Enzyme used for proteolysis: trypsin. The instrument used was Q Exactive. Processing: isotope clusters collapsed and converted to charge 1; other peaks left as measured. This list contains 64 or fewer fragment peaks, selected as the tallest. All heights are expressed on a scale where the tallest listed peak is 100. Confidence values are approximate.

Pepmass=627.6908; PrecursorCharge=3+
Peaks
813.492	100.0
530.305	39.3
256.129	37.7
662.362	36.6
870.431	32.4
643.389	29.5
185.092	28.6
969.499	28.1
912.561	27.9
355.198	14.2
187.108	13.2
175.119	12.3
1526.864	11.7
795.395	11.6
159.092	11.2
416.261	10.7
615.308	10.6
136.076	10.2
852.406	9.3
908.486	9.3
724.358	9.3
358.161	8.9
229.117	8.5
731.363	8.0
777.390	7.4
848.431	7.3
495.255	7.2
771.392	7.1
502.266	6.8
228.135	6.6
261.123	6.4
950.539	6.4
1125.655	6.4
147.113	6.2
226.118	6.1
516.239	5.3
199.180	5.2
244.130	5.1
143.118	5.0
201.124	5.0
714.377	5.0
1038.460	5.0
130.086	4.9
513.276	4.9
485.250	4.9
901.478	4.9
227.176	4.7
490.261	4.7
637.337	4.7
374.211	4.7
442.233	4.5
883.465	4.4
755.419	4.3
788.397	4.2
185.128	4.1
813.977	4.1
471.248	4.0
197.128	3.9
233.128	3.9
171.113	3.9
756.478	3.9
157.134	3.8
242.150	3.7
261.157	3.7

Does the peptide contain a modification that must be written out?
Yes - acetylation on the N-terminus.

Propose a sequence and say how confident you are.
[+42.0106]-AAAVSADKNVVGLLNGLAR
Estimated confidence: 99%

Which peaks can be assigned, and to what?
y1 (175.119); y4 (416.261); y5 (530.305); y6 (643.389); y7 (756.478); y8 (813.492); y9 (912.561); y15 (1526.864); b2 (185.092); b3 (256.129); b4 (355.198); b5 (442.233); b9 (870.431); b10 (969.499); b10++ (485.250); y15-NH3++ (755.419); b6-H2O (495.255); a3 (228.135); int(AV-CO) (143.118); int(LA-CO) (157.134); int(AV) (171.113); int(LA) (185.128); int(VS) (187.108); int(LL-CO) (199.180); int(LL) (227.176); int(AAV) (242.150); int(DK) (244.130)

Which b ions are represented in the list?
b2, b3, b4, b5, b9 and b10.